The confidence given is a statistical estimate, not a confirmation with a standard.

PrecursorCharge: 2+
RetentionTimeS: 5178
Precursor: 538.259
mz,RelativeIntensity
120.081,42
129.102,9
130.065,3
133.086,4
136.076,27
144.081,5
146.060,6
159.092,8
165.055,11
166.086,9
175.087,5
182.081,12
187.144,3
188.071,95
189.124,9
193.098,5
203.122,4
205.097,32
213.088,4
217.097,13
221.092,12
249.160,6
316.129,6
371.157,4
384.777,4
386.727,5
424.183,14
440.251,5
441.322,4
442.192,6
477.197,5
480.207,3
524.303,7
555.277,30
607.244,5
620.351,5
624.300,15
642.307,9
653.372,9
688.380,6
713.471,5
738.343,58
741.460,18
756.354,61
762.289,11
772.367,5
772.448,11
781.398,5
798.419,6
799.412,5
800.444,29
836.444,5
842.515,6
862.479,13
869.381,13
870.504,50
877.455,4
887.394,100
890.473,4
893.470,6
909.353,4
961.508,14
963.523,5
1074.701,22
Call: DPASALSNMVA - 99%
Mods: none; Elemental formula: C44H74N12O17S; Monoisotopic mass: 1074.5016 Da; Intensity explained: 35%; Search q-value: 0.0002; Protein: Fatty acid synthase (FASN, P49327); Protein positions: 1324-1334; Observed mass: 1074.503 Da
Matched peaks: b9 = 887.39 | b8 = 756.35 | b8-H2O = 738.34 | b6 = 555.28 | b7-H2O = 624.30 | b5-H2O = 424.18 | b9-H2O = 869.38 | y2 = 189.12 | b7 = 642.31 | b5 = 442.19 | int(PASAL) = 440.25 | b4 = 371.16 | b2 = 213.09

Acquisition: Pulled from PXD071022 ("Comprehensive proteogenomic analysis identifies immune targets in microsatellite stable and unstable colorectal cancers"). The analysed material came from Homo sapiens. Recorded for this sample: material: primary tumor tissue (colon); clinical group: colorectal adenocarcinoma; extract: HLA class I peptides (W6/32 immunoprecipitation). Proteolytic digestion was not part of the sample preparation. The experiment used Orbitrap Ascend as its mass spectrometer.